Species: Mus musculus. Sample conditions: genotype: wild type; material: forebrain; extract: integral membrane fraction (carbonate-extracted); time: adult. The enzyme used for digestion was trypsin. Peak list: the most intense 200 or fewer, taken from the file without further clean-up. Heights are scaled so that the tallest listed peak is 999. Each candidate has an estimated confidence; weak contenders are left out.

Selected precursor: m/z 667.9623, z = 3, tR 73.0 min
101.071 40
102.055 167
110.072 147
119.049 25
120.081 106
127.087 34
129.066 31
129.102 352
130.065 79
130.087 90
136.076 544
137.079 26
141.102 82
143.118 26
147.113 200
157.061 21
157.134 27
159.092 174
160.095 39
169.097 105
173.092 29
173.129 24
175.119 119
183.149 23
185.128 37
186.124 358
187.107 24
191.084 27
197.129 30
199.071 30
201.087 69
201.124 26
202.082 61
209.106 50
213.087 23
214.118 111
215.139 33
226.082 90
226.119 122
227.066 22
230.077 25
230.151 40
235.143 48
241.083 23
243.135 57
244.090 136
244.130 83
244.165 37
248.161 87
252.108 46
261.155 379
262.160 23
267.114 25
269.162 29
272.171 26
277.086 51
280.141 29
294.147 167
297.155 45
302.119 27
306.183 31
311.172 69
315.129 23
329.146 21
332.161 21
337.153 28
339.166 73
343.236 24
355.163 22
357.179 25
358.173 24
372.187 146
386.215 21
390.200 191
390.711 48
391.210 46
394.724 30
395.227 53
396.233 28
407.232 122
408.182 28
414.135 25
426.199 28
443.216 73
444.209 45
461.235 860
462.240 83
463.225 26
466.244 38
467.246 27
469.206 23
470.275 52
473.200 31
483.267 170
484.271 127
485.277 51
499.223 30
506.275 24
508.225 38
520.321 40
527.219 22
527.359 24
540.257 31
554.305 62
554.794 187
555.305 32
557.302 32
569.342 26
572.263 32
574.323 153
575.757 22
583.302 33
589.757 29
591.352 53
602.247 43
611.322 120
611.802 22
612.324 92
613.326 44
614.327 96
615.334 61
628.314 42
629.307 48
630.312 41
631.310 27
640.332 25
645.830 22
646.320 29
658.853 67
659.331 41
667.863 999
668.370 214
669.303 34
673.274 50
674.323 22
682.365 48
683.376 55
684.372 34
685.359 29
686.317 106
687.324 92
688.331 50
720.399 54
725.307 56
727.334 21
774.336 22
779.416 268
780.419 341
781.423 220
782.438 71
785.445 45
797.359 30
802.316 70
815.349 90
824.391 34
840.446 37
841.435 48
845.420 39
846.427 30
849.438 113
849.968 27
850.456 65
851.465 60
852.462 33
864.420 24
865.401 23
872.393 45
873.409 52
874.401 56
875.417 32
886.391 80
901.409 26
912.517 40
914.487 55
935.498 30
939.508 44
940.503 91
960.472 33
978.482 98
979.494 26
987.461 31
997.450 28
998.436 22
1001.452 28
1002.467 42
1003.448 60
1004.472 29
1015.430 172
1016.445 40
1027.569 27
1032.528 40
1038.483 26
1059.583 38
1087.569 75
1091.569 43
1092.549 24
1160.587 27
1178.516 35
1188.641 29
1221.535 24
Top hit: NVDKNDEAEYVC(triox)IAENK - 0.90
PTMs: trioxidation on C12
Formula: C81H128N22O35S
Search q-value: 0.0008
Protein: Neural cell adhesion molecule 1 (Ncam1, P13595)
Protein positions: 277-293
Precursor neutral mass: 2000.865 Da
Residues the ladder does not order: N1-V2, K4-D6
Labelled peaks: 102.055 [Imm-E], 129.102 [y1-18], 130.087 [y1-17], 136.076 [Imm-Y], 137.079 [Imm-Y M+1], 147.113 [y1], 186.124 [a2], 214.118 [b2], 244.130 [y2-17], 261.155 [y2], 262.160 [y2 M+1], 315.129 [int. AEN], 329.146 [b3], 358.173 [int. DKN], 372.187 [y3-18], 390.200 [y3], 408.182 [b7(2+)], 414.135 [int. YVC(triox)], 444.209 [y4-17], 461.235 [y4], 462.240 [y4 M+1], 473.200 [int. DKND], 499.223 [b9-18(2+)], 508.225 [b9(2+)], 527.219 [int. YVC(triox)I], 557.302 [y5-17], 574.323 [y5], 589.757 [b10(2+)], 686.317 [b6], 687.324 [b6 M+1], 688.331 [b6 M+2], 725.307 [y6], 815.349 [b7], 824.391 [y7], 886.391 [b8], 987.461 [y8], 1015.430 [b9], 1178.516 [b10]